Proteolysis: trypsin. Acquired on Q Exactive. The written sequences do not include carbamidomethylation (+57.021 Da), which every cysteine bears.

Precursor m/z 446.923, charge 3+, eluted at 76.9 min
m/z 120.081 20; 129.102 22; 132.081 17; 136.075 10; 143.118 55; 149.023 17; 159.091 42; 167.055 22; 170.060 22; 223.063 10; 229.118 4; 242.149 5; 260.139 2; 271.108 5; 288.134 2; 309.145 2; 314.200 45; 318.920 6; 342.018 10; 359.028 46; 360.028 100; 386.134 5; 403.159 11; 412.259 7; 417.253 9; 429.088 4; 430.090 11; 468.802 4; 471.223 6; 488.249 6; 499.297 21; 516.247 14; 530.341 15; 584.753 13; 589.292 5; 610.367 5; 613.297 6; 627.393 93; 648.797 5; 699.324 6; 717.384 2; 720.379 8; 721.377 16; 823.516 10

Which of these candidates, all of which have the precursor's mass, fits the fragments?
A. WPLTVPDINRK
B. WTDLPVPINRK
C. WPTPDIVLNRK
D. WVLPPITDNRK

Choose B, WTDLPVPINRK. b and y ions matched to peaks: 2 for A, 11 for B, 2 for C and 1 for D.

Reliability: confident, 99%
Annotation:
129.10	y1-H2O
159.09	Imm-W
260.14	a2
288.13	b2
314.20	y5^2+
403.16	b3
412.26	y7^2+
417.25	y3
468.80	y8^2+
488.25	a4
516.25	b4
530.34	y4
610.37	y5-NH3
613.30	b5
627.39	y5
823.52	y7